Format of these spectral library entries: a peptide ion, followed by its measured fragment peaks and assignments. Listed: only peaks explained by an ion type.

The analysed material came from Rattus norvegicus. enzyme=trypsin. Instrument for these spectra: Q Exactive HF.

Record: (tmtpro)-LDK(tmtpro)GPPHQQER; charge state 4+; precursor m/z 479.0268
    (110.071, 29) (imm. H)
    (112.087, 2) (imm. R-17)
    (158.093, 2) (y1-17)
    (175.119, 13) (y1)
    (207.124, 2) (internal PH-28)
    (235.119, 2) (internal PH)
    (286.151, 2) (y2-18)
    (304.162, 2) (y2)
    (305.214, 14) (tag ion)
    (418.299, 9) (b1)
    (432.220, 7) (y3)
    (490.331, 4) (internal K(tmtpro)G)
    (533.326, 12) (b2)
    (542.268, 3) (y4-18)
    (543.251, 5) (y4-17)
    (548.340, 2) (internal DK(tmtpro))
    (560.279, 21) (y4)
    (605.358, 2) (internal DK(tmtpro)G)
    (680.306, 1) (y5-17)
    (697.338, 22) (y5)
    (777.362, 4) (y6-17)
    (794.391, 44) (y6)
    (891.444, 15) (y7)
    (948.466, 10) (y8)
    (965.627, 9) (b3)
    (994.654, 5) (a4)
    (1004.637, 1) (b4-18)
    (1022.650, 100) (b4)
    (1119.702, 3) (b5)
    (1353.815, 3) (b7)
    (1380.766, 5) (y9)
    (1495.795, 4) (y10)
    (1913.086, 14) (prec)
Match probability: 0.99

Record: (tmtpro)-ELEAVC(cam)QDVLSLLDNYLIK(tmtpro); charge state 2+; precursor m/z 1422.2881
    (289.096, 2) (internal C(cam)Q)
    (305.214, 12) (tag ion)
    (343.162, 3) (internal QDV)
    (391.198, 2) (internal NYL)
    (393.140, 2) (internal DNY)
    (404.124, 10) (internal C(cam)QD)
    (406.262, 5) (a1)
    (434.257, 38) (b1)
    (451.320, 93) (y1)
    (503.192, 7) (internal VC(cam)QD)
    (506.225, 4) (internal LDNY)
    (519.346, 4) (a2)
    (547.341, 22) (b2)
    (564.404, 51) (y2)
    (648.389, 8) (a3)
    (676.384, 61) (b3)
    (677.488, 37) (y3)
    (719.427, 7) (a4)
    (747.421, 82) (b4)
    (818.495, 11) (a5)
    (828.480, 2) (b5-18)
    (840.551, 23) (y4)
    (846.489, 100) (b5)
    (937.568, 3) (y5-17)
    (954.595, 44) (y5)
    (978.524, 7) (a6)
    (1006.521, 29) (b6)
    (1052.601, 2) (y6-17)
    (1069.622, 33) (y6)
    (1106.581, 4) (a7)
    (1134.577, 18) (b7)
    (1164.687, 2) (y7-18)
    (1182.706, 29) (y7)
    (1231.592, 4) (b8-18)
    (1249.606, 82) (b8)
    (1295.791, 16) (y8)
    (1320.678, 4) (a9)
    (1330.661, 4) (b9-18)
    (1348.675, 62) (b9)
    (1364.806, 5) (y9-18)
    (1382.822, 31) (y9)
    (1433.765, 2) (a10)
    (1443.747, 3) (b10-18)
    (1461.758, 44) (b10)
    (1478.884, 2) (y10-17)
    (1495.907, 19) (y10)
    (1520.795, 2) (a11)
    (1530.779, 18) (b11-18)
    (1548.790, 23) (b11)
    (1594.973, 10) (y11)
    (1643.862, 19) (b12-18)
    (1661.876, 6) (b12)
    (1710.001, 7) (y12)
    (1774.960, 8) (b13)
    (1838.065, 3) (y13)
    (1889.984, 11) (b14)
    (1981.071, 2) (y14-17)
    (1998.086, 9) (y14)
    (2004.029, 3) (b15)
    (2167.092, 12) (b16)
    (2280.183, 3) (b17)
    (2393.250, 2) (b18)
    (2843.576, 70) (prec)
Match probability: 0.99

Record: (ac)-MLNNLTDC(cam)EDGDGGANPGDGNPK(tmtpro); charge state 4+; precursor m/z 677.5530
    (146.064, 6) (a1)
    (155.082, 3) (internal PG)
    (173.056, 3) (internal DG)
    (174.058, 4) (b1)
    (186.087, 3) (internal AN)
    (200.139, 2) (internal LN-28)
    (212.103, 2) (internal NP)
    (228.134, 9) (internal LN)
    (229.093, 4) (internal NN)
    (230.077, 2) (internal GDG)
    (270.108, 7) (internal PGD)
    (287.143, 5) (b2)
    (290.081, 2) (internal C(cam)E)
    (305.215, 7) (tag ion)
    (327.130, 7) (internal PGDG)
    (342.177, 9) (internal LNN)
    (401.185, 2) (b3)
    (405.108, 3) (internal DC(cam)E)
    (441.173, 12) (internal PGDGN)
    (451.320, 32) (y1)
    (455.262, 2) (internal LNNL)
    (498.202, 2) (b4-17)
    (515.229, 9) (b4)
    (520.135, 1) (internal DC(cam)ED)
    (548.373, 100) (y2)
    (611.286, 1) (b5-17)
    (628.313, 6) (b5)
    (662.417, 2) (y3)
    (719.438, 6) (y4)
    (834.464, 4) (y5)
    (891.487, 3) (y6)
    (970.526, 4) (y7-18)
    (971.512, 2) (y7-17)
    (988.539, 30) (y7)
    (1102.584, 2) (y8)
Match probability: 0.99

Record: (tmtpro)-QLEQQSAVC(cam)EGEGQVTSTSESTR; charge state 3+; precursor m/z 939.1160
    (159.076, 4) (internal SA)
    (169.061, 4) (internal EG-18)
    (175.119, 9) (y1)
    (186.087, 7) (internal GQ)
    (187.071, 6) (internal EG)
    (198.087, 9) (internal QS-18)
    (216.098, 3) (internal QS)
    (240.098, 6) (internal EQ-18)
    (257.124, 6) (internal QQ)
    (258.108, 3) (internal EQ)
    (260.106, 5) (internal VC(cam))
    (262.085, 6) (internal C(cam)E-28)
    (276.166, 5) (y2)
    (290.081, 18) (internal C(cam)E)
    (315.130, 2) (internal EGQ)
    (347.102, 14) (internal C(cam)EG)
    (363.198, 16) (y3)
    (372.151, 3) (internal GEGQ)
    (386.203, 2) (internal QSAV)
    (389.152, 4) (internal VC(cam)E)
    (405.278, 2) (a1)
    (433.273, 27) (b1)
    (476.144, 11) (internal C(cam)EGE)
    (492.240, 5) (y4)
    (518.362, 3) (a2)
    (546.357, 37) (b2)
    (579.273, 18) (y5)
    (647.405, 4) (a3)
    (675.399, 82) (b3)
    (680.321, 17) (y6)
    (767.353, 42) (y7)
    (775.463, 4) (a4)
    (785.447, 4) (b4-18)
    (803.458, 65) (b4)
    (850.389, 5) (y8-18)
    (868.400, 100) (y8)
    (903.521, 5) (a5)
    (914.491, 3) (b5-17)
    (931.516, 51) (b5)
    (949.456, 4) (y9-18)
    (967.468, 55) (y9)
    (990.554, 4) (a6)
    (1000.537, 63) (b6-18)
    (1018.548, 49) (b6)
    (1061.590, 7) (a7)
    (1071.573, 48) (b7-18)
    (1077.518, 3) (y10-18)
    (1078.502, 3) (y10-17)
    (1089.585, 59) (b7)
    (1095.527, 16) (y10)
    (1134.537, 4) (y11-18)
    (1135.523, 6) (y11-17)
    (1152.548, 68) (y11)
    (1160.659, 5) (a8)
    (1170.641, 2) (b8-18)
    (1171.627, 5) (b8-17)
    (1188.653, 65) (b8)
    (1281.591, 14) (y12)
    (1338.613, 45) (y13)
    (1348.685, 8) (b9)
    (1449.635, 6) (y14-18)
    (1467.655, 18) (y14)
    (1477.729, 7) (b10)
    (1609.675, 5) (y15-18)
    (1627.686, 32) (y15)
    (1663.794, 2) (b12)
    (1726.754, 7) (y16)
Match probability: 0.99